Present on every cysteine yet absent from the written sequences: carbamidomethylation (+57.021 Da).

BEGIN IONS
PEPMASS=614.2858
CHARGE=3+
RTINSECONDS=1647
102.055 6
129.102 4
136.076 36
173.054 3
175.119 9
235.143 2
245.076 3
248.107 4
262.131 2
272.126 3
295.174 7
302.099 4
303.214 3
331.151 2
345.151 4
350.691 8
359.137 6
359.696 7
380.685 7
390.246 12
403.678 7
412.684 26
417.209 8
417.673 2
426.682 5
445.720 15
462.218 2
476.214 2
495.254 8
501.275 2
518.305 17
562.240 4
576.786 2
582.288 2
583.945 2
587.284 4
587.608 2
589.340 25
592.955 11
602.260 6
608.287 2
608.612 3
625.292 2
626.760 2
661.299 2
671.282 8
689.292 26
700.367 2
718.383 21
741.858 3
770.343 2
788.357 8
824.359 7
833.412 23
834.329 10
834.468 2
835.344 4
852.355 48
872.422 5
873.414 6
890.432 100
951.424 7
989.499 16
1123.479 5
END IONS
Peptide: [+42.0106]-MGQKDSYVGDEAQSKR
Match confidence: confident
Other possibilities: -
Mods: acetylation on the N-terminus | Molecular formula: C75H121N23O29S | Calculated monoisotopic mass: 1839.8421 Da | Precursor mass error: -3.6 ppm | Precursor neutral mass: 1839.836 Da | Order taken from the database: M1-Q3, K4-D5
Annotation: 890.432 -> y8, 852.355 -> b7, 136.076 -> imm. Y, 689.292 -> b6, 589.340 -> y5, 833.412 -> y7, 718.383 -> y6, 518.305 -> y4, 989.499 -> y9, 445.720 -> y8^2, 390.246 -> y3, 175.119 -> y1, 495.254 -> y9^2, 671.282 -> b6-H2O, 350.691 -> y6-H2O^2, 417.209 -> y7^2, 295.174 -> y5^2, 951.424 -> b8, 359.696 -> y6^2, 824.359 -> a7, 873.414 -> y8-NH3, 359.137 -> b3, 602.260 -> b5, 102.055 -> imm. E, 872.422 -> y8-H2O, 426.682 -> b7^2, 1123.479 -> b10, 345.151 -> b6^2, 562.240 -> b10^2, 302.099 -> int. GDE, 608.612 -> precursor-NH3^3, 272.126 -> int. VGD, 741.858 -> y13^2, 245.076 -> int. DE, 303.214 -> y2, 173.054 -> int. GD, 700.367 -> y6-H2O, 608.287 -> precursor-H2O^3, 417.673 -> b7-H2O^2, 576.786 -> y10^2, 501.275 -> y4-NH3, 661.299 -> a6, 626.760 -> b11^2, 476.214 -> b8^2

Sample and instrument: In terms of species, the sample is from Homo sapiens. Fragmentation technique: HCD.